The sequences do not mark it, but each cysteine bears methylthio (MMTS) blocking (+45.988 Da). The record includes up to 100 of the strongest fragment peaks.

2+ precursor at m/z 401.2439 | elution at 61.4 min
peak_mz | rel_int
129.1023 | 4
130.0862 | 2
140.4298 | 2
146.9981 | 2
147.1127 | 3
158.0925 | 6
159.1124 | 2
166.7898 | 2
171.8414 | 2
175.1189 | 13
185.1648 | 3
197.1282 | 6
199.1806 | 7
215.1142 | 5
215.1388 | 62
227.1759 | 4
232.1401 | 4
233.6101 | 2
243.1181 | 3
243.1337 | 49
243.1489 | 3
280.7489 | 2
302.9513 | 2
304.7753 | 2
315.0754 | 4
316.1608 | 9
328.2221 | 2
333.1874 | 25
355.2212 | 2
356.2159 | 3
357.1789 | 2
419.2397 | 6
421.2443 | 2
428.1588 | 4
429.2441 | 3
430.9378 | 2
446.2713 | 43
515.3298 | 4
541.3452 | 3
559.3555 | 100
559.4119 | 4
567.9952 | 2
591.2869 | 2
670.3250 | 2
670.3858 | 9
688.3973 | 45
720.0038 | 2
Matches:
1) LELLTGR (confidence 75%)
2) LELITGR (confidence 20%)
Neutral mass: 800.473 Da
Ion assignments under the best match:
- y1+, 175.1189
- y2+, 232.1401
- y3+, 333.1874
- y4+, 446.2713
- y5+, 559.3555
- y6+, 688.3973
- b2+, 243.1337
- b3+, 356.2159
- y1-NH3+, 158.0925
- y2-NH3+, 215.1142
- y3-NH3+, 316.1608
- y4-NH3+, 429.2441
- y5-H2O+, 541.3452
- y6-H2O+, 670.3858
- a2+, 215.1388
- a3+, 328.2221
- int. LL-CO, 199.1806
- int. LL, 227.1759

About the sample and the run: The sample was taken from Marchantia polymorpha. The digest was prepared with trypsin. Acquired on Orbitrap Exploris 480 with HCD.